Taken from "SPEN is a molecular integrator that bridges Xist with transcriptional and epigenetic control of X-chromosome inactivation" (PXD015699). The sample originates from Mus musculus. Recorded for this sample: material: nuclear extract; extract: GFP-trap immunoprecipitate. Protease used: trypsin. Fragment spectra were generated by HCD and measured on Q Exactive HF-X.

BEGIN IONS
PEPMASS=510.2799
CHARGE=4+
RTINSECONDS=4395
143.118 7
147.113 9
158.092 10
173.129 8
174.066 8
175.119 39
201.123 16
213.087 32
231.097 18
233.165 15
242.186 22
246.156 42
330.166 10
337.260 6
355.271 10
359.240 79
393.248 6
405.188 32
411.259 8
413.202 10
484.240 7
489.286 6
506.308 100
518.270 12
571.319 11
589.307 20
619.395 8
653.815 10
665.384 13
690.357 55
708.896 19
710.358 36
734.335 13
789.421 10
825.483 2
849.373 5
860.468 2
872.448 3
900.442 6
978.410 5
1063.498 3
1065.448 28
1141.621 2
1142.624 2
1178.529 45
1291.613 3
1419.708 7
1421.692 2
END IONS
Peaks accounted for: 175.119 y_1, 246.156 y_2, 359.240 y_3, 506.308 y_4, 619.395 y_5, 242.186 b_2, 355.271 b_3, 1141.621 b_10, 571.319 b_10 2+, 1419.708 b_12, 710.358 b_12 2+, 158.092 y_1-NH3, 489.286 y_4-NH3, 337.260 b_3-H2O, 173.129 internal-LS-CO, 201.123 internal-LS, 330.166 internal-LSE, 1142.624 b_10 13C
Sequences that fit:
1) LKLSEDERAVYDIFLAR, probability 99%
Mods: none | Formula: C92H148N24O28 | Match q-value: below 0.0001 | Protein match: Transcription termination factor 2 (Ttf2, Q5NC05) | Protein's organism: Mus musculus | Observed mass: 2037.090 Da